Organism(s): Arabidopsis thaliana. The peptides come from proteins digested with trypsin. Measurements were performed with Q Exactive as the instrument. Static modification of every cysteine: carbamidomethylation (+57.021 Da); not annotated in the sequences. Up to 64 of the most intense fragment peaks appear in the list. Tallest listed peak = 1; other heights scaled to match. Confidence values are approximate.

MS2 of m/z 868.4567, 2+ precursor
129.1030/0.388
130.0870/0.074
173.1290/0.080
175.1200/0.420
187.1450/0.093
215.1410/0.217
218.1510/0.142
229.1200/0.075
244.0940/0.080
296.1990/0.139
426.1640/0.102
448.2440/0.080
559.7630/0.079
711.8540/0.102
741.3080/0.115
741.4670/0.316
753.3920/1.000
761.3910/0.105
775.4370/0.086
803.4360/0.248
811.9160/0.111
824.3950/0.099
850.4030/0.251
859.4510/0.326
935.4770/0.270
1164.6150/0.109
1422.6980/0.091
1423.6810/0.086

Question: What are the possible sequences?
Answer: LTVEETKTEEKTEAK (very strong)

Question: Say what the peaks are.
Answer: y2+ at 218.1510, y4+ at 448.2440, y8+ at 935.4770, y10+ at 1164.6150, y12+ at 1422.6980, y12++ at 711.8540, y13++ at 761.3910, y14++ at 811.9160, b2+ at 215.1410, y1-H2O+ at 129.1030, y1-NH3+ at 130.0870, b3-H2O+ at 296.1990, a2+ at 187.1450, p-H2O++ at 859.4510

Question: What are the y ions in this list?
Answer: y2, y4, y8, y10, y12, y13 and y14.

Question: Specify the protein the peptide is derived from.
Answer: Ran-binding protein 1 homolog a (RANBP1A, Q9LMK7), residues 179 to 193; number of other genes with the same peptide: 1.